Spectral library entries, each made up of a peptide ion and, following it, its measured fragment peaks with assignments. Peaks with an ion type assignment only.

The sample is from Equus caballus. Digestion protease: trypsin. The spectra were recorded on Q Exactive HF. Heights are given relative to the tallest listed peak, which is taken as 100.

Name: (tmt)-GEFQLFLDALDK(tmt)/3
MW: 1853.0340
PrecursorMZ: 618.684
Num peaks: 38
120.081 100 F immonium
157.133 4 int(AL-CO)
159.076 2 int(DA-CO)
185.128 1 int(AL)
187.071 3 int(DA)
229.118 8 int(LD)
230.170 22 cleaved tag
233.165 13 int(LF-CO)
261.159 8 int(LF)
276.134 2 int(FQ)
287.192 3 b1
300.155 3 int(LDA)
376.186 8 int(FLD)
376.275 50 y1
388.238 2 a2
416.234 18 b2
473.292 1 y2-H2O
489.270 1 int(LFLD)
491.302 52 y2
535.307 4 a3
545.292 1 b3-H2O
563.302 24 b3
604.386 24 y3
663.366 11 a4
675.423 17 y4
691.360 87 b4
772.438 1 y5-H2O
776.450 11 a5
787.418 2 b5-NH3
790.450 20 y5
804.445 59 b5
885.523 1 y6-H2O
903.534 7 y6
923.518 4 a6
934.485 1 b6-NH3
951.513 16 b6
1050.601 1 y7
1179.622 4 b8
Confidence: 0.99

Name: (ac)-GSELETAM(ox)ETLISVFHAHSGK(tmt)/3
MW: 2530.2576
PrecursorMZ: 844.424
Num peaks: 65
110.072 24 H immonium
120.081 11 F immonium
155.081 5 int(TA-H2O)
159.076 4 a2
169.061 13 b2-H2O
173.092 4 int(TA)
187.071 21 b2
197.128 4 int(TL-H2O)
199.071 32 int(SE-H2O)
209.103 7 int(HA)
213.087 11 int(ET-H2O)
215.139 10 int(TL)
217.082 14 int(SE)
225.123 4 int(EL-H2O)
230.170 42 cleaved tag
231.097 4 int(ET)
243.134 16 int(EL)
277.085 11 int(M(ox)E)
285.134 4 int(FH)
288.118 10 a3
298.103 92 b3-H2O
316.113 100 b3
326.170 12 int(LET-H2O)
329.197 4 y4++
344.181 6 int(LET)
348.122 4 int(AM(ox)E)
356.171 5 int(FHA)
360.122 8 int(M(ox)ET-H2O)
364.716 4 y5++
376.275 27 y1
378.132 6 int(M(ox)ET)
401.202 7 a4
411.188 6 b4-H2O
429.197 34 b4
433.246 10 y6++
433.296 25 y2
449.169 6 int(ETAM(ox))
471.234 3 int(SVFH)
506.779 14 y7++
520.329 42 y3
556.314 4 y8++
558.240 7 b5
599.829 18 y9++
639.377 4 y4-H2O
641.277 9 b6-H2O
656.372 14 y10++
657.387 59 y4
659.286 4 b6
712.313 7 b7-H2O
712.914 10 y11++
728.424 49 y5
754.924 15 y12-NH3++
763.437 8 y12++
818.951 3 y13-H2O++
827.960 9 y13++
847.471 3 y6-H2O
865.483 34 y6
1012.552 30 y7
1043.532 3 y17-NH3++
1111.621 10 y8
1180.643 3 y9-H2O
1198.652 33 y9
1311.738 15 y10
1424.824 5 y11
1525.865 3 y12
Confidence: 0.99

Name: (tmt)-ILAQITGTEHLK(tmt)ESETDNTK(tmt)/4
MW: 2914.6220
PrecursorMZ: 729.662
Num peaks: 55
110.072 53 H immonium
159.076 4 int(TG)
197.128 3 int(IT-H2O)
200.103 5 int(AQ)
215.139 3 int(IT)
230.170 72 cleaved tag
251.150 3 int(HL)
313.186 4 int(LAQ)
315.259 10 a1
343.254 21 b1
376.275 32 y1
456.338 32 b2
477.323 16 y2
527.375 50 b3
574.337 5 y3-NH3
587.323 12 y11+++
588.695 6 b12+++
591.366 32 y3
627.438 7 a4
631.711 5 b13+++
647.371 14 b10++
655.433 100 b4
660.722 4 b14+++
703.736 6 b15+++
703.912 3 b11++
706.393 13 y4
725.162 5 precursor-H2O++++
725.409 7 precursor-NH3++++
725.657 10 precursor-NH3++++ M+1
746.406 4 y9-H2O++
755.411 33 y9++
768.517 29 b5
775.759 3 b17+++
776.095 5 b17+++ M+1
802.949 3 y10-H2O++
807.442 11 y5
811.953 33 y10++
869.565 9 b6
880.483 23 y11++
926.586 7 b7
935.997 4 y12-H2O++
936.487 10 y6
945.004 7 y12++
995.527 5 y13++
1009.624 4 b8-H2O
1015.031 5 y14-H2O++
1023.515 13 y7
1024.039 17 y14++
1027.635 7 b8
1065.557 4 y15-H2O++
1074.562 17 y15++
1131.102 3 y16++
1138.665 5 b9-H2O
1152.557 10 y8
1156.677 14 b9
Confidence: 0.99

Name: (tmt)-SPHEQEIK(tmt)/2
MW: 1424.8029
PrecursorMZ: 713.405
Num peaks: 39
110.071 29 H immonium
207.124 7 int(PH-CO)
230.170 100 cleaved tag
235.119 32 int(PH)
239.113 2 int(HE-CO)
267.108 6 int(HE)
289.207 32 a1
317.202 67 b1
364.161 7 int(PHE)
376.275 47 y1
414.254 3 b2
469.232 5 b6++
489.359 27 y2
492.219 6 int(PHEQ)
506.784 19 y6++
523.318 10 a3
546.304 3 y7-H2O++
551.314 18 b3
555.310 42 y7++
618.402 23 y3
621.263 10 int(PHEQE)
652.362 7 a4
680.355 21 b4
704.403 17 precursor-H2O++
728.449 3 y4-H2O
729.432 7 y4-NH3
734.346 8 int(PHEQEI)
746.460 32 y4
780.415 2 a5
808.413 11 b5
857.494 6 y5-H2O
875.502 35 y5
909.464 7 a6
937.456 25 b6
1012.561 16 y6
1022.543 4 a7
1050.541 11 b7
1092.593 2 y7-NH3
1109.614 51 y7
Confidence: 0.99